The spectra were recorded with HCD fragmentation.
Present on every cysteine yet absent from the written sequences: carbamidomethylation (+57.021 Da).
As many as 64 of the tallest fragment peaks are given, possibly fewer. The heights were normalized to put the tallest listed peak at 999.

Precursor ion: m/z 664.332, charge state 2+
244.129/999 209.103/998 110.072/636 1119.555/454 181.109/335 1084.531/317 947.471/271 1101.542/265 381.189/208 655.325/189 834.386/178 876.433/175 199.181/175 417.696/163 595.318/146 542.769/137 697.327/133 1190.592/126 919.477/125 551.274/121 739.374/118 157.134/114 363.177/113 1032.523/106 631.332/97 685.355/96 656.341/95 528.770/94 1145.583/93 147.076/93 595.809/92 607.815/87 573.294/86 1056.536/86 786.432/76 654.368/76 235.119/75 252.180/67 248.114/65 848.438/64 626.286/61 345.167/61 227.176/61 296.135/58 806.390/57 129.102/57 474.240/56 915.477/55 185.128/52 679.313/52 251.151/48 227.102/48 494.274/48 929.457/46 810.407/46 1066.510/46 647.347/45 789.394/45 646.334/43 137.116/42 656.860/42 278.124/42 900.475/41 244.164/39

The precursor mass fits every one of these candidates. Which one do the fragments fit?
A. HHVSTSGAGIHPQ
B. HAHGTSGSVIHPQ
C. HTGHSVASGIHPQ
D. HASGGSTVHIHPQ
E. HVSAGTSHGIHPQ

D, peptide HASGGSTVHIHPQ.

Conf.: firm
Fragment ions: y2 244.129 | b2 209.103 | immonium H 110.072 | y11 1119.555 | a2 181.109 | b11 1084.531 | b10 947.471 | y11-H2O 1101.542 | y3 381.189 | p-H2O++ 655.325 | b9 834.386 | b9++ 417.696 | b11++ 542.769 | b8 697.327 | y12 1190.592 | a10 919.477 | y11-H2O++ 551.274 | y3-H2O 363.177 | y10 1032.523 | y5 631.332 | y1 147.076 | a11 1056.536 | HP internal 235.119 | b3 296.135 | a9 806.390 | b10++ 474.240 | b8-H2O 679.313 | HI internal 251.151 | y2-NH3 227.102 | y4 494.274 | b10-H2O 929.457 | b11-H2O 1066.510 | b3-H2O 278.124 | y8-H2O 900.475